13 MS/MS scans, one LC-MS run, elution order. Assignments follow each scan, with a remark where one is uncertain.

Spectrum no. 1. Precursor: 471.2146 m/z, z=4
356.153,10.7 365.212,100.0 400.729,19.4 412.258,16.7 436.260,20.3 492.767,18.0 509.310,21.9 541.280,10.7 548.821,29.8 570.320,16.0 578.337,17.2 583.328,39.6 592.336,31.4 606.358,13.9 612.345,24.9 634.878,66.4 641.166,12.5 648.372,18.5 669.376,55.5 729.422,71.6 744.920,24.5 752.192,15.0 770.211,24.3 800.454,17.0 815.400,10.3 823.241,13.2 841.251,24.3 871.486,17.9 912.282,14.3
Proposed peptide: DGEEGEEAAVAAPEEVKK and an aluminium ion in place of three protons (+23.958 Da), position not fixed by the fragments
Certainty: 40%
Peak assignments:
y6^2 365.212
y7^2 400.729
y12-H2O^2 612.345
b6 641.166
y6 729.422
b7-H2O 752.192
b7 770.211
y7 800.454
b8-H2O 823.241
b8 841.251
y8 871.486
b9 912.282

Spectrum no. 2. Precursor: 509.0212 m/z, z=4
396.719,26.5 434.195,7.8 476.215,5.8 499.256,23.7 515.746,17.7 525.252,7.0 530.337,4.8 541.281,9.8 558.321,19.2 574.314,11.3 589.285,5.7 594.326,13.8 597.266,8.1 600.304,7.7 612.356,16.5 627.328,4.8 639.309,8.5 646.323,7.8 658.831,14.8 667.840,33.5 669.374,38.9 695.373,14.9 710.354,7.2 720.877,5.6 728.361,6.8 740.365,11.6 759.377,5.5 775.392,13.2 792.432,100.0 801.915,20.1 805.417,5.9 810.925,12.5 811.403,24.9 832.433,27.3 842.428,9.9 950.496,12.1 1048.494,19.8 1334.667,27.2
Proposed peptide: ALDLASKPEGTGTPTK[Carbamidomethyl]DFK
Certainty: 30%
Peak assignments:
y6^2 396.719
PTK[Carbamidomethyl]D internal 499.256
y4 594.326
PTK[Carbamidomethyl]DF internal 646.323
y12-H2O^2 658.831
y12^2 667.840
y5 695.373
y14^2 775.392
y6 792.432
y15-H2O^2 801.915
y15^2 810.925
y8 950.496
y12 1334.667

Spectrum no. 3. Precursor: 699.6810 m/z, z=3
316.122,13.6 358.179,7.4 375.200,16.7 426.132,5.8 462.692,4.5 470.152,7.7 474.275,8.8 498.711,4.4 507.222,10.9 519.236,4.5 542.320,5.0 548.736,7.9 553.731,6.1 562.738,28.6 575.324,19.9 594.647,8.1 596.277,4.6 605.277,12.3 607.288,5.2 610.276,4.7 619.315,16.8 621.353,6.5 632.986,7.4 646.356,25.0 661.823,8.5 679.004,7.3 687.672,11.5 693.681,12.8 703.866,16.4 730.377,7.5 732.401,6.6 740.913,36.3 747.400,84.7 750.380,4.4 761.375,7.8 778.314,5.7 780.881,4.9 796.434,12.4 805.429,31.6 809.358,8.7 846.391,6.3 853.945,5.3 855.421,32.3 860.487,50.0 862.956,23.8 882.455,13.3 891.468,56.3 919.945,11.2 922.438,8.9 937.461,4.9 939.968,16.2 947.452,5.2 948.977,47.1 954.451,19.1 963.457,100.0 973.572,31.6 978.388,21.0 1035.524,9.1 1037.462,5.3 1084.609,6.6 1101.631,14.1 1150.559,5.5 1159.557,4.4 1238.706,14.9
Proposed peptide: T[Formyl]ADGDEGGKHQLITATVNGGK
Certainty: 60%
Lower-ranked matches: [Formyl]-TADGDEGGKHQLITATVNGGK - 25%
Peak assignments (top candidate):
y4-NH3 358.179
y4 375.200
b5-H2O 470.152
y5 474.275
b10^2 498.711
y11-H2O^2 542.320
b11-H2O^2 553.731
b11^2 562.738
y6 575.324
y18^3 594.647
b12-H2O^2 610.276
y19^3 632.986
y7 646.356
prec-H2O^3 693.681
y8-NH3 730.377
y15-NH3^2 732.401
y15^2 740.913
y8 747.400
y16-H2O^2 796.434
y16^2 805.429
y17-H2O^2 853.945
y9 860.487
y17^2 862.956
y18-H2O^2 882.455
y18^2 891.468
y19-H2O^2 939.968
b19^2 947.452
y19^2 948.977
y10 973.572
b10-H2O 978.388
y11-NH3 1084.609
y11 1101.631
y12 1238.706

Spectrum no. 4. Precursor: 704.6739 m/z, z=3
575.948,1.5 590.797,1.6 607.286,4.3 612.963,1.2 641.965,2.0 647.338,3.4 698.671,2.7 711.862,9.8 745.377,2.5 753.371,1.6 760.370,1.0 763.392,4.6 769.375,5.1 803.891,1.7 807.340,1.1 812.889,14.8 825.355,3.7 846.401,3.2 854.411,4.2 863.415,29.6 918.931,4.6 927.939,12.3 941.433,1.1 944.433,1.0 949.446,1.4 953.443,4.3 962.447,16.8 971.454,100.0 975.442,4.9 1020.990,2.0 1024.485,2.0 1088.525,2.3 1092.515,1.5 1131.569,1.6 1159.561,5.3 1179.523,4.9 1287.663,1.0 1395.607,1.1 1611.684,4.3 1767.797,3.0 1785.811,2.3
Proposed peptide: AVSETSDELAKW[Dioxidation]YGPDRR
Certainty: 85%
Calculated monoisotopic mass: 2110.9920 Da
Precursor error: +3.7 ppm
Share of listed intensity explained: 79%
Cleavages seen: 11 of 17
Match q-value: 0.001
Peak assignments:
y9^2 590.797
y10^2 647.338
prec-H2O^3 698.671
y11^2 711.862
y6-H2O 745.377
y12-H2O^2 760.370
y6 763.392
y12^2 769.375
y13-H2O^2 803.891
y13^2 812.889
y14-H2O^2 854.411
y14^2 863.415
y15-H2O^2 918.931
y15^2 927.939
y16-H2O^2 962.447
y16^2 971.454
y17^2 1020.990
y8-NH3 1092.515
b11 1131.569

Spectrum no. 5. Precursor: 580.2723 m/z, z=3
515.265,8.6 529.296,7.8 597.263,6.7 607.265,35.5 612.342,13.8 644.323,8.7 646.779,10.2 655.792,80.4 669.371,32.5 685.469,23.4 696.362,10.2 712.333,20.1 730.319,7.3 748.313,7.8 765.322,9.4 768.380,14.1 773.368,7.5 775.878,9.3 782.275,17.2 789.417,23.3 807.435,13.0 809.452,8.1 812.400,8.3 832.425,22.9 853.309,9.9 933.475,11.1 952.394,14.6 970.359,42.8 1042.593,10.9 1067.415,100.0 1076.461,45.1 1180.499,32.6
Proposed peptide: SDILPHC[Carbamidomethyl]E[Methyl]EDAVDPK
Certainty: 85%
Lower-ranked matches: SDILPHC[Carbamidomethyl]EE[Methyl]DAVDPK - 5%
Calculated monoisotopic mass: 1737.7880 Da
Precursor error: +4.1 ppm
Share of listed intensity explained: 36%
Cleavages seen: 8 of 14
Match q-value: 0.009
Peak assignments (top candidate):
y5 529.296
y10^2 607.265
y6 644.323
y11-H2O^2 646.779
y11^2 655.792
y12^2 712.333
b13^2 748.313
y7 773.368
PHC[Carbamidomethyl]E[Methyl]ED internal 782.275
y9 1076.461

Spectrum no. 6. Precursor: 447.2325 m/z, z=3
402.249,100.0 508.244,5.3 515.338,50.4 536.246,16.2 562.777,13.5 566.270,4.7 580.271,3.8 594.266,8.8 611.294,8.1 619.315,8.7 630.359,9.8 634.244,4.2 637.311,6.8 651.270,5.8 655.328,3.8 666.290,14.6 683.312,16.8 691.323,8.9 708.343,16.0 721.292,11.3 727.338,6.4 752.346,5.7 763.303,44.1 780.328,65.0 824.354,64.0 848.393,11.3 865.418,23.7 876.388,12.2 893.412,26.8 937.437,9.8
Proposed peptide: not identified

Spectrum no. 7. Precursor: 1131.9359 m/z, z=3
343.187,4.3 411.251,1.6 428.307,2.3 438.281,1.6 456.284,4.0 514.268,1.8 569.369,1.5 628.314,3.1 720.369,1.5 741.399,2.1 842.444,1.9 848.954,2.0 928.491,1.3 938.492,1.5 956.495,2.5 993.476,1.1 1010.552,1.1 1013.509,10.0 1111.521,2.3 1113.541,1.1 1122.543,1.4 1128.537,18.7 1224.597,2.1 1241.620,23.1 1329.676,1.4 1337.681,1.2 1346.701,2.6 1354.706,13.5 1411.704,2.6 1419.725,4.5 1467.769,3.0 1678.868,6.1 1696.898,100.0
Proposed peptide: unknown

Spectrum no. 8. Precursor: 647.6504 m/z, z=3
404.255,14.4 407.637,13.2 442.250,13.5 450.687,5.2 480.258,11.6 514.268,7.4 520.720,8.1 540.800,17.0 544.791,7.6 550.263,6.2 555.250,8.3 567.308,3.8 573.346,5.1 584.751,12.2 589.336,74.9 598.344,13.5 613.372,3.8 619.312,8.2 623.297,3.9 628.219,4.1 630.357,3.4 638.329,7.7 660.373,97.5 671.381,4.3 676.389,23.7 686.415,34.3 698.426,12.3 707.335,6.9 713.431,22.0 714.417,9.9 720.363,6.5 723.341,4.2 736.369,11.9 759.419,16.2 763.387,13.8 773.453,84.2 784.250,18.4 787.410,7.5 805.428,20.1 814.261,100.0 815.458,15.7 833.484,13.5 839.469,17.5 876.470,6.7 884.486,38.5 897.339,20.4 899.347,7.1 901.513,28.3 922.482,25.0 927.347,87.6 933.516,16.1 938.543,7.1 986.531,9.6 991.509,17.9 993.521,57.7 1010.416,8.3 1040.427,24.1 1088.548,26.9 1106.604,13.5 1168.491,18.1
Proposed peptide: GGPISYADIIQLAGQSAVK with an iron(III) ion in place of three protons (+52.911 Da); the site is not settled
Certainty: 40%
Peak assignments:
y4 404.255
y9-H2O^2 442.250
y6 589.336
y7 660.373
y8 773.453
b8 814.261
y9-NH3 884.486
a9 899.347
y9 901.513
b9 927.347
b10 1040.427
b11 1168.491

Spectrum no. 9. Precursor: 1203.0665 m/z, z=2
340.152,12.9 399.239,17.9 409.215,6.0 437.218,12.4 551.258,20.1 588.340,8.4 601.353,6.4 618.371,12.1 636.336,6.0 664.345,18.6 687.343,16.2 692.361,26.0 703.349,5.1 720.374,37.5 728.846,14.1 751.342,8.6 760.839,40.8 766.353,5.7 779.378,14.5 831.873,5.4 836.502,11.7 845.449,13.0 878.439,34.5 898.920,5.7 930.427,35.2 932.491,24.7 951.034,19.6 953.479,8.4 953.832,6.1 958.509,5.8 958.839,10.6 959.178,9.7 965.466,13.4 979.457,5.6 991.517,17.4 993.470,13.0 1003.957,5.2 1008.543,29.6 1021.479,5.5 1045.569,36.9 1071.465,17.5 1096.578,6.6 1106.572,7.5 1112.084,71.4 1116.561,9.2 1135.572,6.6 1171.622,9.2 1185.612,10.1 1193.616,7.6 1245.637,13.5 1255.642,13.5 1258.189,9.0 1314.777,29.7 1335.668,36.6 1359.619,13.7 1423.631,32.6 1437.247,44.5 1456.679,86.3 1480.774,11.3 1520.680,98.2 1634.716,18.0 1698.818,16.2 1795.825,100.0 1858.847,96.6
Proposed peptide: LVWFPGANPPEW[Dioxidation]LDGSM[Oxidation]IGDR
Certainty: 40%
Peak assignments:
b3 399.239
y7-CH4SO 687.343
y13-CH4SO^2 728.846
y7 751.342
y13^2 760.839
y17^2 930.427
y9 979.457
y18^2 1003.957
y12-CH4SO 1359.619
y12 1423.631
y13-CH4SO 1456.679
y13 1520.680
y14 1634.716
y17-CH4SO 1795.825

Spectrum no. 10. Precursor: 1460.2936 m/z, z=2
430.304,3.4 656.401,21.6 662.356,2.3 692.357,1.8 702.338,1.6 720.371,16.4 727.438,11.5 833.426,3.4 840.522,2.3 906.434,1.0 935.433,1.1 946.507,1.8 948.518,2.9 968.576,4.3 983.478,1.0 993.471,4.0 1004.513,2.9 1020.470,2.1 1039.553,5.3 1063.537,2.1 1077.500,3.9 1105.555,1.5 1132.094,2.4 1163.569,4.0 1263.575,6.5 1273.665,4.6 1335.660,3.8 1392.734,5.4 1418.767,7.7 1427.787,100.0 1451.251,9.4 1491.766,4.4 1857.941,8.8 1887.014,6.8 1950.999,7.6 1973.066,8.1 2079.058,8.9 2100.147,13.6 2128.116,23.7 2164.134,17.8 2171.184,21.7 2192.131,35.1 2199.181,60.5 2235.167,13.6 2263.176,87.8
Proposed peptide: WLAYGEIINGRFAM[Oxidation]LGAAGAIAPEILGK selected as M+1
Certainty: 90%
Calculated monoisotopic mass: 2917.5524 Da
Share of listed intensity explained: 69%
Cleavages seen: 10 of 27
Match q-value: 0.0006
Peak assignments:
y4 430.304
y6 656.401
y7 727.438
b7 833.426
y8 840.522
b8 946.507
y10 968.576
b19^2 1004.513
b22^2 1132.094
b11 1273.665
y15 1427.787
b13 1491.766
b18 1950.999
y20 1973.066
b20 2079.058
a21 2164.134
b21 2192.131
b22-CH4SO 2199.181
b22 2263.176

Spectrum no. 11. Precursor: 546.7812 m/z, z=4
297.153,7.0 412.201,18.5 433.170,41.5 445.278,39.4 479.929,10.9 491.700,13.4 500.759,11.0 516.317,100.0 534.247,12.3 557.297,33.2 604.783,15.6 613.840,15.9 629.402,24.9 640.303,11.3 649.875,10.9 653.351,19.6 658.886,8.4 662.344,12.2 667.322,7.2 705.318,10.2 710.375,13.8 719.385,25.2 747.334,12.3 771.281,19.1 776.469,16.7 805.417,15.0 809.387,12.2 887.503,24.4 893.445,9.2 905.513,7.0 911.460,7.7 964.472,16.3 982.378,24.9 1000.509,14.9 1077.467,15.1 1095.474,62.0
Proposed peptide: no peptide assigned

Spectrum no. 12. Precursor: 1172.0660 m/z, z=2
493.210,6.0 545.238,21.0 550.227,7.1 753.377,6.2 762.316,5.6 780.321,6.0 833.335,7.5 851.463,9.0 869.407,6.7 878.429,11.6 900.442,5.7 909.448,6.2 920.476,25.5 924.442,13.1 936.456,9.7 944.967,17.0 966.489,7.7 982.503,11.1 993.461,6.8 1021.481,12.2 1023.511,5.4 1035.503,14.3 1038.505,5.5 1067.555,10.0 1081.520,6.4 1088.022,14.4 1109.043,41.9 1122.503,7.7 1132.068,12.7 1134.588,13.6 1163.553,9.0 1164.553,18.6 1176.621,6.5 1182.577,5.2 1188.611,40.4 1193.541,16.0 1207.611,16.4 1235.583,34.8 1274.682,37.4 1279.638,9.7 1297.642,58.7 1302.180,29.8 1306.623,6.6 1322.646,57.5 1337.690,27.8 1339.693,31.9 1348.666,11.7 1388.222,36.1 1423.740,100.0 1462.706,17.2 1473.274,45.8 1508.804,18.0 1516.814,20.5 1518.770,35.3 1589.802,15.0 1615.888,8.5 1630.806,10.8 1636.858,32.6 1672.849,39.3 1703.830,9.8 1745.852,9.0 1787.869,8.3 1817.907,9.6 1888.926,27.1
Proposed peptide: GPIENLFDHLADPVANNAWSY
Certainty: 85%
Calculated monoisotopic mass: 2342.0968 Da
Precursor error: +8.8 ppm
Share of listed intensity explained: 20%
Cleavages seen: 8 of 20
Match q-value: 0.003
Peak assignments:
b8-NH3 869.407
b17-H2O^2 900.442
b17^2 909.448
b18-NH3^2 936.456
b18^2 944.967
y9 1021.481
b20^2 1081.520
prec-NH3^2 1163.553
b11 1207.611
b12 1322.646
b14 1518.770
b15 1589.802
b16 1703.830
b17 1817.907
b18 1888.926

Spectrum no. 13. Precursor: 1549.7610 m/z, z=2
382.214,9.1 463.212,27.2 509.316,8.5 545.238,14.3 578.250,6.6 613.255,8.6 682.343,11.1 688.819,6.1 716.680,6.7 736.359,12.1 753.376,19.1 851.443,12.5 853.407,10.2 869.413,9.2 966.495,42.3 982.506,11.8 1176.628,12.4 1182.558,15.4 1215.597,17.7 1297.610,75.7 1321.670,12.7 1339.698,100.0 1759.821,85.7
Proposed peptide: IGGGPLGEGLDPLYPGGAFDPLNLAEDPEAF
Certainty: 60%
Peak assignments:
b5 382.214
PGGAFD internal 545.238
y5 578.250
b11 966.495
b13 1176.628
y11 1215.597
b14-H2O 1321.670
b14 1339.698
y17 1759.821

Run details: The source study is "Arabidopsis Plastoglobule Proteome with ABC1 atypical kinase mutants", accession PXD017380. Biological source: Arabidopsis thaliana. Sample details: strain: Col-0; time: 2.5 weeks growth; medium: soil, 16 hour photoperiod. Protein digestion was performed with trypsin. Recorded on Q Exactive.